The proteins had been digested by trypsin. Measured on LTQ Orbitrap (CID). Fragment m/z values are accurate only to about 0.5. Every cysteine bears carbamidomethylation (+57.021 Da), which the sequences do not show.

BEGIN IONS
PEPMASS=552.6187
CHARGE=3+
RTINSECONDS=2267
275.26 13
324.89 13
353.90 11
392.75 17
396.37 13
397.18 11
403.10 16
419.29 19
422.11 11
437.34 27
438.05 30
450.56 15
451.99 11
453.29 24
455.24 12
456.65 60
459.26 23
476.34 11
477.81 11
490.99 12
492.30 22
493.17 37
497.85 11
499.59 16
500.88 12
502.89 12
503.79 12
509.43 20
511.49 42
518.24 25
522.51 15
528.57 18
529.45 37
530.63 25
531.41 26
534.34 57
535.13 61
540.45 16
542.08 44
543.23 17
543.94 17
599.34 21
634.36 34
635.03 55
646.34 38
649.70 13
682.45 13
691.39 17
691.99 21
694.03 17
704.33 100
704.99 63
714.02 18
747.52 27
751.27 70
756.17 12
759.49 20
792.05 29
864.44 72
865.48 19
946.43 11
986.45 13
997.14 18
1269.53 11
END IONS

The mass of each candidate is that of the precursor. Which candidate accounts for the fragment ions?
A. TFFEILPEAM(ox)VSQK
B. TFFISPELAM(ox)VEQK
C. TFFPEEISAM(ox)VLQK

Chosen: C (TFFPEEISAM(ox)VLQK). How many b and y ions match? 6 for A, 6 for B and 11 for C.

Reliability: 99%
Matched peaks:
y2: 275.26
y5: 634.36
y8++: 453.29
y9++: 518.24
y12++: 704.33
b4: 493.17
b6: 751.27
b7: 864.44
b8++: 476.34
b9++: 511.49
b11++: 635.03
b12++: 691.39
b9-H2O++: 502.89
b12-H2O++: 682.45
b7 iso1: 865.48